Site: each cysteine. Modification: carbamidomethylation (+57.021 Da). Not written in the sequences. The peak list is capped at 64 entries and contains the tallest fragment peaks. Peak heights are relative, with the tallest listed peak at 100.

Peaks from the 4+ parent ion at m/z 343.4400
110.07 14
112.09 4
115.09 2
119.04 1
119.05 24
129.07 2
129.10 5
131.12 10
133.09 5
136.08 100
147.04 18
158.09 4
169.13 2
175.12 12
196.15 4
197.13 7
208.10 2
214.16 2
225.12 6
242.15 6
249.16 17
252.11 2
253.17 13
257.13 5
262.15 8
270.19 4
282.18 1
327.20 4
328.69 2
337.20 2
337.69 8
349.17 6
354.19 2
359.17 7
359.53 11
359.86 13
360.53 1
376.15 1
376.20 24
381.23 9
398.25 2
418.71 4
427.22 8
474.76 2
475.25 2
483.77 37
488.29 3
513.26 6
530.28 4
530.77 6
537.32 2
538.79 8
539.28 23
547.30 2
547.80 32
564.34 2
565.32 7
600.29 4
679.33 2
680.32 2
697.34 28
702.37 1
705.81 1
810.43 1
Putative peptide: YLQIRPSHNSR (0.99)
Molecular formula: C59H95N21O17 | Monoisotopic mass: 1369.7215 Da | Matched intensity: 66% | Cleavages seen: 9 of 10 | Protein: Centrosomal protein of 76 kDa (CEP76, Q8TAP6) | Position in protein: 294-304 | Taxon: Homo sapiens | Order taken from the database: Y1-L2
Peak annotations:
175.12	y1+
262.15	y2+
376.20	y3+
513.26	y4+
257.13	y4++
600.29	y5+
697.34	y6+
349.17	y6++
427.22	y7++
483.77	y8++
547.80	y9++
158.09	y1-NH3+
359.17	y3-NH3+
679.33	y6-H2O+
418.71	y7-NH3++
474.76	y8-H2O++
475.25	y8-NH3++
538.79	y9-H2O++
539.28	y9-NH3++
249.16	a2+
214.16	int LQ-CO
242.15	int LQ
252.11	int HN
270.19	int IR
398.25	int QIR
110.07	imm. H
112.09	imm. R-NH3
136.08	imm. Y

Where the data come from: Sampled organism(s): Homo sapiens. Peptide fragmentation: HCD.